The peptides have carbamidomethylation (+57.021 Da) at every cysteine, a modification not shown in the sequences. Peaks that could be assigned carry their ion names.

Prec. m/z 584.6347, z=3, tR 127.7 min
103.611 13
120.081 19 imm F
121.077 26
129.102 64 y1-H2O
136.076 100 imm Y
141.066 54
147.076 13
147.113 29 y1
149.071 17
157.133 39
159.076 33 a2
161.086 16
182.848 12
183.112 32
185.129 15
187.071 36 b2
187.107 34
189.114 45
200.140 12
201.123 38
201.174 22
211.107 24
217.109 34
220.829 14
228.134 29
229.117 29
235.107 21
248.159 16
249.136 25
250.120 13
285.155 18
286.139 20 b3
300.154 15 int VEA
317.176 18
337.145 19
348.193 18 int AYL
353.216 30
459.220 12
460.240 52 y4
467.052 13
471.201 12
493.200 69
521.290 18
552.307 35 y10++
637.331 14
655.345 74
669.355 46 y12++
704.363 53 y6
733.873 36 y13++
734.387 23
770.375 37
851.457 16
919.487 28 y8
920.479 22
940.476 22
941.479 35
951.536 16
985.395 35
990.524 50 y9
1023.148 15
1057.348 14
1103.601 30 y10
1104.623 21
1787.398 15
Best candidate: ADVEAYLASKPFPSEK (near certain)
Molecular formula: C80H122N18O26; Calculated monoisotopic mass: 1750.8778 Da; Cleavages seen: 9 of 15; Protein's organism: Physcomitrium patens; Observed mass: 1750.882 Da; Residues the ladder does not order: A1-D2, A5-Y6, S9-K10, P11-F12, P13-E15

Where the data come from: The origin of the sample is Physcomitrium patens. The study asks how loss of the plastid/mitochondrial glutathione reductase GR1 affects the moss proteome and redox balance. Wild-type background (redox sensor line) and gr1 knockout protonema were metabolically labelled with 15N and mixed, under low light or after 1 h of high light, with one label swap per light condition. Recorded for this sample: material: protonema; treatment: low light; mixed genotypes: wild type background (plastid roGFP2 sensor line) and gr1 knockout. The proteins underwent trypsin digestion. MS/MS on Q Exactive, fragmentation by HCD.